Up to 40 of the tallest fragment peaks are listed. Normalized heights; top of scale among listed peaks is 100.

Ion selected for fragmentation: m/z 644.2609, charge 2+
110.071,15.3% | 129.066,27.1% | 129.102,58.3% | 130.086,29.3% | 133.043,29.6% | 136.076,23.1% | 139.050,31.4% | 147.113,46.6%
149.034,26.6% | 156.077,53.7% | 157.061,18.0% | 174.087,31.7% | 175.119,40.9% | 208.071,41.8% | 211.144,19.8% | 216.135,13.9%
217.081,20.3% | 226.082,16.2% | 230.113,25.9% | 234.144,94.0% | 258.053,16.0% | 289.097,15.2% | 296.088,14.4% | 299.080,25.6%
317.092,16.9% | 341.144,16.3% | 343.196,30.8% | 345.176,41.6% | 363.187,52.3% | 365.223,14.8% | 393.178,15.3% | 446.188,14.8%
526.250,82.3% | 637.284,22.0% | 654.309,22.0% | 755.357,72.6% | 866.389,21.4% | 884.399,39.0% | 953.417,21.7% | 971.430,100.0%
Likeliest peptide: [Acetyl]-NC[Carbamidomethyl]SETQYESK (0.99)
Modifications: acetylation on the N-terminus and carbamidomethylation on C2 | Chemical formula: C51H78N14O23S | Precursor mass error: -1.0 ppm | Protein: 14-3-3 protein gamma (YWHAG, P61981) | Protein positions: 111-120 | Precursor neutral mass: 1286.507 Da | Order not fixed by the main ion series: none
Peak identities: 971.430 y_8, 234.144 y_2, 526.250 y_4, 755.357 y_6, 129.102 y_1-H2O, 363.187 y_3, 147.113 y_1, 345.176 y_3-H2O, 884.399 y_7, 133.043 imm(C(cam)), 130.086 y_1-NH3, 129.066 a_1, 230.113 internal TQ, 299.080 b_2-H2O, 136.076 imm(Y), 637.284 y_5-NH3, 654.309 y_5, 953.417 y_8-H2O, 866.389 y_7-H2O, 217.081 internal SE, 157.061 b_1, 317.092 b_2, 393.178 internal TQY, 289.097 a_2, 446.188 internal SETQ, 216.135 y_2-H2O

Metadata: The sample analysed here came from Homo sapiens. Sample conditions: clinical group: histologically normal; time: adult; material: rectum; extract: SDS-PAGE gel protein fractionation; method: gel fractionation, LTQ Orbitrap Elite; fraction: 20. Protein cleavage by trypsin. Fragmentation technique: HCD.